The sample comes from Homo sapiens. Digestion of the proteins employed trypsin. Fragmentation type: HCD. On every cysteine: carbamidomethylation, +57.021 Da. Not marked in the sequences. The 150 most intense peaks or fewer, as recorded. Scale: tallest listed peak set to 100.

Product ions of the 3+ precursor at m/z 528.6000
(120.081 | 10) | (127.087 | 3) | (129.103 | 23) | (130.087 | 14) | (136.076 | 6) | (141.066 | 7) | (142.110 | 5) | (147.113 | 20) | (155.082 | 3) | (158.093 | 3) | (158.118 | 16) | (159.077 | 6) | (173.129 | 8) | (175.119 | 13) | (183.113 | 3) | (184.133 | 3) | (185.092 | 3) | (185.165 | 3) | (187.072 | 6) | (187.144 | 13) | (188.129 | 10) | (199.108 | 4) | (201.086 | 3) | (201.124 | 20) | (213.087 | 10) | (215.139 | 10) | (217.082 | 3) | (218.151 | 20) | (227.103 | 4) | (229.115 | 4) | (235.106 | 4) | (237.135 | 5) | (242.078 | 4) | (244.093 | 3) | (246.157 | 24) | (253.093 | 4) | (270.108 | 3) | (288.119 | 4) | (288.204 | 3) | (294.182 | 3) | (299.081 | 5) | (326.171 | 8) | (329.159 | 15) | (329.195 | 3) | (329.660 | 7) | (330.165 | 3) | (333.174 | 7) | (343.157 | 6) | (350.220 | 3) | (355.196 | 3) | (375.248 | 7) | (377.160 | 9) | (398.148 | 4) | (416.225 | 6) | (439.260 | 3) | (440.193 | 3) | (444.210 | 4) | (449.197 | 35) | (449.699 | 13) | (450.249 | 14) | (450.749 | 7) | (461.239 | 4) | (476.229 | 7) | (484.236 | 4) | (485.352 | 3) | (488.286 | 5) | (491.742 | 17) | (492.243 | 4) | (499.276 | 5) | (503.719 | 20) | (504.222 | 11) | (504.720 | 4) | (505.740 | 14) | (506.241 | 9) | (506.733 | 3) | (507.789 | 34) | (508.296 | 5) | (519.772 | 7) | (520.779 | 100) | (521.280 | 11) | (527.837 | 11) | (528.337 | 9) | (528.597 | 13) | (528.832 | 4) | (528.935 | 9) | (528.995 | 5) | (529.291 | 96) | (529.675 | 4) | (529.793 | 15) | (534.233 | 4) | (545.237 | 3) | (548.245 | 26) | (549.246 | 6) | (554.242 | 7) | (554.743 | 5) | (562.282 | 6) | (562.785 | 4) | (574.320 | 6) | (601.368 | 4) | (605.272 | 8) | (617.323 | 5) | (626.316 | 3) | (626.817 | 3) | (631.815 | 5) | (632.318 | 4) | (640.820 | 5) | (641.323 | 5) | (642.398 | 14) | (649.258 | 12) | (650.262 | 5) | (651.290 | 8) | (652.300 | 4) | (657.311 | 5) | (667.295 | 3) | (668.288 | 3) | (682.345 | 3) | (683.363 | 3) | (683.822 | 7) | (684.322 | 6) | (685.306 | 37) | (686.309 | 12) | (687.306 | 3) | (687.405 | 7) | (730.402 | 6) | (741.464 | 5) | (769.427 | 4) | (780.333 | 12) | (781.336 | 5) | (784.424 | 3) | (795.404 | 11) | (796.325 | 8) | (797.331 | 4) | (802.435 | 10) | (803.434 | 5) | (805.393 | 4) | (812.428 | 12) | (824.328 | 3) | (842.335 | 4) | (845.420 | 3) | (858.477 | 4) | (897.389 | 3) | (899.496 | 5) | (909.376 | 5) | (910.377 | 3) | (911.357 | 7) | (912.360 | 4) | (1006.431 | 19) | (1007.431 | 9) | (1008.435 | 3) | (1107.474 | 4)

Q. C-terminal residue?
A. Residue: lysine (K).

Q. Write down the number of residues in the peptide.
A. Residue count: 13.

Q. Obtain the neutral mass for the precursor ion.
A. That works out to 1582.778 Da: (m/z − 1.00728) × 3.

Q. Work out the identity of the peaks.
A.
y(1)+ +K: 147.113
y(2)+ +A: 218.151
y(3)+ +N(deam): 333.174
y(4)+ +Q: 461.239
y(5)+ +I: 574.320
y(6)+ +L: 687.405
y(7)+ +D: 802.435
y(8)+ +P: 899.496
y(8)++: 450.249
y(11)++ +EDH: 640.820
b(4)+: 548.245
b(5)+ +H: 685.306
b(5)++: 343.157
b(7)+ +PD: 897.389
b(7)++: 449.197
b(8)++ +L: 505.740
b(9)++ +I: 562.282
b(10)++ +Q: 626.316
b(11)++ +N(deam): 683.822
y(1)-H2O+: 129.103
y(1)-NH3+: 130.087
y(2)-NH3+: 201.124
y(4)-NH3+: 444.210
y(7)-H2O+: 784.424
y(11)-H2O++: 631.815
b(5)-H2O+: 667.295
b(5)-NH3+: 668.288
b(7)-H2O++: 440.193
a(5)+: 657.311
parent+++: 528.597
internal-PDL: 326.171
internal-PDLI: 439.260
internal-PDLIQN(deam): 682.345
imm F: 120.081
b(7)++ isotope: 449.699
y(8)++ isotope: 450.749
b(8)++ isotope: 506.241
parent+++ isotope: 528.935
b(4)+ isotope: 549.246
b(9)++ isotope: 562.785
b(10)++ isotope: 626.817
y(11)-H2O++ isotope: 632.318
y(11)++ isotope: 641.323
b(11)++ isotope: 684.322
b(5)+ isotope: 686.309
b(5)+ 2nd isotope: 687.306
y(7)+ isotope: 803.434

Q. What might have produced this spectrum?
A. FREDHPDLIQN(deam)AK
Assignment confidence: secure